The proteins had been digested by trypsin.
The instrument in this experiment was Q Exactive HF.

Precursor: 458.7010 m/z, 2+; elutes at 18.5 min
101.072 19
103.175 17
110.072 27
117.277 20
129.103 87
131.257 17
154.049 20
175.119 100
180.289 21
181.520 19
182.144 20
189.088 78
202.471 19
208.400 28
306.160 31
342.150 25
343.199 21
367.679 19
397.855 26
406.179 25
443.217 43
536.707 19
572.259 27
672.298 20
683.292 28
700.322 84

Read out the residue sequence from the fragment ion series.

A precursor at m/z 458.7010 with charge 2+ means a neutral mass of 915.387 Da.

y ions, from the C-terminus, starting at water plus a proton (19.018):
y1 175.119: +156.101 = R
y2 306.160: +131.041 = M
y3 443.217: +137.057 = H
y4 572.259: +129.042 = E
y5 700.322: +128.063 = Q
Subtracting the last y ion from MH+: 216.07 = tentatively D + T, or E + S, order unknown

What the steps support is (216.07 Da)QEHMR; they leave the rest open.

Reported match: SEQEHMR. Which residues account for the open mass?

216.07 Da is SE, whose residues add up to 216.075.
Calculated mass 915.387 Da; observed 915.387 Da.

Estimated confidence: very strong
Assigned peaks: [(101.072, "imm. Q"), (110.072, "imm. H"), (175.119, "y1"), (189.088, "a2"), (306.160, "y2"), (342.150, "y5-NH3++"), (406.179, "y6-H2O++"), (443.217, "y3"), (572.259, "y4"), (683.292, "y5-NH3"), (700.322, "y5")]